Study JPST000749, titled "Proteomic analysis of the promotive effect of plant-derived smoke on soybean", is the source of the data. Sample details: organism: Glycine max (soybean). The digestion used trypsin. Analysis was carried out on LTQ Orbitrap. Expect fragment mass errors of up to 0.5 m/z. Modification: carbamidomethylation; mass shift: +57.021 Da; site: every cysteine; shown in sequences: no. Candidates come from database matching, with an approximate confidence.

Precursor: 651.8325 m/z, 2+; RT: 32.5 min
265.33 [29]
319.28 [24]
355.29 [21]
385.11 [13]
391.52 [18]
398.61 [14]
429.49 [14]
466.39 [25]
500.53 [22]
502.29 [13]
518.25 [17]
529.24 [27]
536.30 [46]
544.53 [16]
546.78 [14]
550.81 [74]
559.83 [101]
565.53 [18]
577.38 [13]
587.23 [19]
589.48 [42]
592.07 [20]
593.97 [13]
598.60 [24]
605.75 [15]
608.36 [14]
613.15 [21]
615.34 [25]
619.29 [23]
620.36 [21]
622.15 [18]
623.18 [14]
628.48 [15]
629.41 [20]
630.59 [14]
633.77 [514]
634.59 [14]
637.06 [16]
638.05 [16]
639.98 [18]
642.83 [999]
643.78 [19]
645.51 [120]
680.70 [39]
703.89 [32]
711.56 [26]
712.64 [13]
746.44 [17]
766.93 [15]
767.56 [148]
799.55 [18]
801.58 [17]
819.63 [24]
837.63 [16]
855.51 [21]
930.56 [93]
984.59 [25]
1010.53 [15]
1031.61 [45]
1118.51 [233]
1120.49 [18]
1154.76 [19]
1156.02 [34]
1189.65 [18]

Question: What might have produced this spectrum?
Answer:
  IASTYSDVFTAK, probability 0.99

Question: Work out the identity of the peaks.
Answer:
- 319.28: y3+
- 466.39: y4+
- 767.56: y7+
- 930.56: y8+
- 1031.61: y9+
- 1118.51: y10+
- 559.83: y10++
- 536.30: b5+
- 984.59: b9+
- 355.29: b4-H2O+
- 819.63: b8-H2O+
- 642.83: parent-H2O++

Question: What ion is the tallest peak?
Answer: The annotation at m/z 642.83 is parent-H2O++, which stands for the whole peptide after loss of water.